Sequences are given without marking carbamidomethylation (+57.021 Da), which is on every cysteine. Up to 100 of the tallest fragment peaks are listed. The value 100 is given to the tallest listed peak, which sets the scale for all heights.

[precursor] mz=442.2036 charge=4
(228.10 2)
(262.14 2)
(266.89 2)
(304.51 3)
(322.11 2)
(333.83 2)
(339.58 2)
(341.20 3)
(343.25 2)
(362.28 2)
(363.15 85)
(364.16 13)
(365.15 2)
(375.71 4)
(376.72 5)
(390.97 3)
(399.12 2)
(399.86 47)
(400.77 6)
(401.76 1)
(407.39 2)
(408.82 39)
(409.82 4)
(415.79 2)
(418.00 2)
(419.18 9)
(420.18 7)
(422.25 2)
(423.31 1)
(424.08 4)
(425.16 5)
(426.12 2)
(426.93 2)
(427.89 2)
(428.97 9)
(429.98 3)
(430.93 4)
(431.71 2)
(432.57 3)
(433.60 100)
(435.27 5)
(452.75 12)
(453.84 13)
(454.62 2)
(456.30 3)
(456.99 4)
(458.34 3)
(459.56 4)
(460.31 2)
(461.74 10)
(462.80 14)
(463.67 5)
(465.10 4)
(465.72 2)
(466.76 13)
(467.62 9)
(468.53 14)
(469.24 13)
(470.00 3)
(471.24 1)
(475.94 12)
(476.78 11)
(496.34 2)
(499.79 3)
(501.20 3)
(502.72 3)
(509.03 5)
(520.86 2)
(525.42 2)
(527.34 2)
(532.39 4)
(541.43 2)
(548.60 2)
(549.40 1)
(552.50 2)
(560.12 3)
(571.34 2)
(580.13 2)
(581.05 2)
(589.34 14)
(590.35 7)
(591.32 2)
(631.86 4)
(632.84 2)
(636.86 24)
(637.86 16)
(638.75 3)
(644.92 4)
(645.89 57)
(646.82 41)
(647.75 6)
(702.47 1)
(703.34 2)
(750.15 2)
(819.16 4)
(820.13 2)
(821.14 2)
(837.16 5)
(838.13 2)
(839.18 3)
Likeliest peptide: GFFAVYEAMCGGDITK
Conf.: highly likely, 90%
Modified residues: only the fixed ones | Elemental formula: C79H116N18O24S2 | Theoretical neutral mass: 1764.7851 Da | Mass error: +0.1 ppm | Share of listed intensity explained: 10% | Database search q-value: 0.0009 | From protein: Tolloid-like protein 2 (Tll2, Q9WVM6) | Location: 452-467 | Protein's organism: Mus musculus
Peak annotations: 645.89 b12++, 636.86 b12-H2O++

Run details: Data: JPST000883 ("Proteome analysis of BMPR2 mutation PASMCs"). The specimen is from Mus musculus. Protease used: trypsin. Mass spectrometer: Orbitrap Fusion ETD. Fragment m/z values are accurate only to about 0.5.